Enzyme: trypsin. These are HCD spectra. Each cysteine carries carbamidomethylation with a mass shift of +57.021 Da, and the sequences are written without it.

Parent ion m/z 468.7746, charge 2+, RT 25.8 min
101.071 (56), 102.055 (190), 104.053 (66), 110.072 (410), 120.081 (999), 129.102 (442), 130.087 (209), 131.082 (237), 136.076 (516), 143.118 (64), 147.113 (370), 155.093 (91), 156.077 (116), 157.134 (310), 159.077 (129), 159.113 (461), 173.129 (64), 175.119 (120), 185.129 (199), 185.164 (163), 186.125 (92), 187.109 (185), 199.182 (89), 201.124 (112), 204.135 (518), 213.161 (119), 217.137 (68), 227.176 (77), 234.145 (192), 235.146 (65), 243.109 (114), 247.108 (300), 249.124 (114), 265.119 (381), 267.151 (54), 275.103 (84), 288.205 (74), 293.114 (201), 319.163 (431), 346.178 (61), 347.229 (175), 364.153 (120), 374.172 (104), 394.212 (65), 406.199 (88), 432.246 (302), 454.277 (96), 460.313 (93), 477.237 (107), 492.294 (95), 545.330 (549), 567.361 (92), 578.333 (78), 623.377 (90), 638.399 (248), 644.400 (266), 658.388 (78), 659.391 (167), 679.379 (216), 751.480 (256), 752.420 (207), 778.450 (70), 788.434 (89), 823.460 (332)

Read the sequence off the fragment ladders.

Precursor (2+) at m/z 468.7746: neutral mass 935.535 Da.

y series from the C-terminal end, starting value H2O + H+ (19.018):
y1 147.113: +128.095 = K
y2 234.145: +87.032 = S
y3 347.229: +113.084 = L/I
y4 460.313: +113.084 = L/I
y5 623.377: +163.064 = Y
y6 752.420: +129.043 = E
y7 823.460: +71.040 = A
Going from the last y ion to the whole peptide (MH+): 113.08 = L/I

b ladder, read from the N-terminal end, beginning with a proton (1.007):
b2 185.129: +184.122 = a gap (could be A + L/I, in either order)
b4 477.237: +292.108 = a gap (could be E + Y, in either order)

Answer: the peptide is IAEYLLSK, with calculated mass 935.533 Da. The masses do not tell L from I, so that choice is not read from the ladders.

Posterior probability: 0.99
Identified fragments:
mz,ion
102.055,Imm-E
129.102,y1-H2O
130.087,y1-NH3
136.076,Imm-Y
147.113,y1
157.134,a2
185.129,b2
234.145,y2
347.229,y3
364.153,int. AEY
406.199,int. EYL
460.313,y4
477.237,b4
623.377,y5
752.420,y6
823.460,y7